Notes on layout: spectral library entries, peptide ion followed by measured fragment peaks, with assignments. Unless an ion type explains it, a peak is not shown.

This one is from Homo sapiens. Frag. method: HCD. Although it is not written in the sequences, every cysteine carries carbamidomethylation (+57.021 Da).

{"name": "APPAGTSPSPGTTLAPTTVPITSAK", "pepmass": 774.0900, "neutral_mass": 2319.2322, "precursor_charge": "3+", "mz": [1014.588, 616.370, 1104.538, 766.377, 507.798, 1122.549, 816.487, 1085.626, 917.536, 1306.676, 141.103, 169.098, 406.234, 495.257, 282.146, 715.439, 582.291, 996.575, 1003.487, 748.364, 238.120, 920.453, 339.168, 399.226, 1235.634, 199.109, 1021.496, 171.114, 470.263, 337.190, 511.253, 305.183, 564.279, 1289.668, 256.130, 1288.663, 266.151, 300.157, 312.192, 185.093, 155.082, 264.135, 215.140], "intensity": [999, 778, 283, 276, 239, 237, 187, 160, 140, 130, 120, 115, 110, 106, 103, 96, 91, 89, 86, 86, 74, 67, 66, 66, 64, 62, 61, 59, 58, 56, 55, 43, 43, 42, 42, 40, 36, 35, 35, 34, 33, 32, 29], "assignment": ["y10", "y6", "b13-H2O", "b9", "y10++", "b13", "y8", "y11", "y9", "b15", "a2", "b2", "y4", "b6", "int(PSP)", "y7", "b7", "y10-H2O", "b12-H2O", "b9-H2O", "int(PGT-H2O)", "b11", "int(PSPG)", "int(PTTV)", "b14", "int(PT)", "b12", "int(PT-CO)", "int(PGTTL)", "b4", "int(PPAGTS)", "y3", "b7-H2O", "b15-H2O isotope", "int(PGT)", "b15-H2O", "b3", "int(PTT)", "int(PIT)", "int(SP)", "int(PG)", "int(PSP-H2O)", "int(TL)"]}
Estimated probability: 98%

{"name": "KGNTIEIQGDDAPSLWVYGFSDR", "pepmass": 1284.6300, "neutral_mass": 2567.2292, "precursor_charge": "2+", "mz": [1326.653, 1397.691, 175.120, 744.336, 1276.115, 1812.817, 1171.571, 581.272, 643.340, 1925.931, 843.401, 756.432, 2054.941, 1512.711, 884.488, 1275.599, 1795.813, 626.326, 486.306, 1056.535, 514.301, 377.180, 383.211, 273.122], "intensity": [999, 794, 660, 656, 650, 569, 566, 498, 449, 378, 348, 213, 212, 209, 186, 184, 171, 150, 146, 136, 124, 110, 109, 93], "assignment": ["y11", "y12", "y1", "y6", "precursor-NH3++", "y16", "b11", "y5", "b6", "y17", "y7", "b7", "y18", "y13", "b8", "precursor-H2O++", "y16-NH3", "b6-NH3", "a5", "b10", "b5", "y3", "b4-H2O", "y2-NH3"]}
Estimated probability: 99%

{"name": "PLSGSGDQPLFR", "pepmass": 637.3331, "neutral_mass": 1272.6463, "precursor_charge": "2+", "mz": [1063.519, 183.150, 211.144, 628.328, 976.492, 532.325, 660.386, 832.421, 298.176, 1176.594, 919.461, 201.124, 442.233, 589.304, 588.806, 175.120, 614.277, 322.188, 120.081, 742.335, 814.405, 724.321, 532.257], "intensity": [999, 541, 381, 319, 215, 166, 163, 153, 147, 118, 102, 61, 41, 39, 39, 38, 35, 31, 27, 27, 26, 25, 24], "assignment": ["y10", "a2", "b2", "precursor-H2O++", "y9", "y4", "y5", "y7", "b3", "y11", "y8", "int(LS)", "b5", "y11++ isotope", "y11++", "y1", "b7", "y2", "imm(F)", "b8", "y7-H2O", "b8-H2O", "y10++"]}
Estimated probability: 99%

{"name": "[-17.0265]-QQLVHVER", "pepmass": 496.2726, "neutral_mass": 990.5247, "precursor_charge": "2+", "mz": [540.292, 110.072, 353.184, 487.268, 403.233, 270.651, 432.239, 304.164, 589.315, 175.120, 639.359, 320.185, 240.099, 237.137, 752.456, 424.258, 452.254, 209.141, 325.189], "intensity": [999, 422, 394, 377, 262, 260, 234, 213, 213, 192, 181, 107, 103, 92, 78, 74, 63, 54, 52], "assignment": ["y4", "imm(H)", "b3", "precursor-H2O++", "y3", "y4++", "y7-NH3++", "y2", "b5", "y1", "y5", "y5++", "b2", "int(VH)", "y6", "a4", "b4", "int(VH-CO)", "a3"]}
Estimated probability: 99%

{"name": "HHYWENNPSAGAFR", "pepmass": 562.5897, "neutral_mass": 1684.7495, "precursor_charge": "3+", "mz": [705.367, 608.315, 521.283, 275.125, 450.246, 420.178, 353.188, 438.188, 110.072, 867.352, 981.396, 482.687, 753.306, 175.119, 159.092, 624.268, 687.359, 312.638, 964.371, 434.179, 120.081, 305.158, 301.129, 377.158, 491.203, 167.081, 185.092, 322.187, 590.307, 819.409, 247.129, 433.219, 350.148, 157.097, 136.075, 273.134, 849.340, 393.226, 322.154, 158.092], "intensity": [999, 714, 635, 532, 486, 370, 310, 221, 203, 167, 166, 164, 147, 144, 140, 128, 121, 111, 107, 105, 91, 89, 79, 65, 64, 63, 63, 60, 57, 55, 54, 54, 52, 51, 47, 44, 44, 40, 34, 26], "assignment": ["y7", "y6", "y5", "b2", "y4", "b3-H2O", "y7++", "b3", "imm(H)", "b6", "b7", "b7-NH3++", "b5", "y1", "imm(W)", "b4", "y7-H2O", "b4++", "b7-NH3", "b6++", "imm(F)", "y2-NH3", "int(HY)", "b5++", "b7++", "int(PS-H2O)", "int(PS)", "y2", "y6-H2O", "y8", "a2", "y4-NH3", "int(YW)", "int(PS-CO)", "imm(Y)", "int(HY-CO)", "b6-H2O", "y3", "int(YW-CO)", "y1-NH3"]}
Estimated probability: 99%

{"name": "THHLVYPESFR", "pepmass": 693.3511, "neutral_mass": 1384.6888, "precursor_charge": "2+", "mz": [897.446, 1010.537, 239.114, 1147.588, 798.376, 251.150, 376.172, 635.313, 110.071, 223.155, 358.163, 574.298, 409.216, 175.118, 618.287, 489.255, 350.217, 314.136, 136.075], "intensity": [999, 849, 690, 654, 603, 543, 534, 519, 443, 298, 284, 151, 145, 133, 112, 107, 101, 85, 61], "assignment": ["y7", "y8", "b2", "y9", "y6", "int(HL)", "b3", "y5", "imm(H)", "int(HL-CO)", "b3-H2O", "y9++", "y3", "y1", "y5-NH3", "b4", "int(HLV)", "int(PES)", "imm(Y)"]}
Estimated probability: 99%